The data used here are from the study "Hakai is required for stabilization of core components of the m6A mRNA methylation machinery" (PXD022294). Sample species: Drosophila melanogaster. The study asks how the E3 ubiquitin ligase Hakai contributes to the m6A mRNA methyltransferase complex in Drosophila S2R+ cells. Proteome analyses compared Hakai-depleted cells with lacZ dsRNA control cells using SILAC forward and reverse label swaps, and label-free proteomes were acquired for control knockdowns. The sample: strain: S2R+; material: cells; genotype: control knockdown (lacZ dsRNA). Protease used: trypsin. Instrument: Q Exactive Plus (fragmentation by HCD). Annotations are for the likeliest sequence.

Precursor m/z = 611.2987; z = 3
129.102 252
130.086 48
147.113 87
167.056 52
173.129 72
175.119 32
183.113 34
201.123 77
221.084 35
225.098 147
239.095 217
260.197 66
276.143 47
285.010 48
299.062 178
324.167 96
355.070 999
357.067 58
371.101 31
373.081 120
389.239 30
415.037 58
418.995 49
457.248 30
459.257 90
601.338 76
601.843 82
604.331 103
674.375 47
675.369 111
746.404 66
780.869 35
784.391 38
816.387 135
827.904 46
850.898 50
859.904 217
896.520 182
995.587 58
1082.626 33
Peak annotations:
129.102  y1-18
130.086  y1-17
147.113  y1
173.129  a2
183.113  b2-18
201.123  b2
389.239  y3
604.331  y6
675.369  y7
746.404  y8
780.869  y16(2+)
784.391  y17-64(2+)
816.387  y17(2+)
827.904  y18-64(2+)
850.898  y18-18(2+)
859.904  y18(2+)
Match: LSASGHLEM(ox)GSAAGSALEK
Estimated confidence: strong, 90%
Alternative assignments: -
Formula: C75H126N22O29S
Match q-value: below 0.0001
Residues whose order the peaks leave open: S4-S11, G14-A16, L17-E18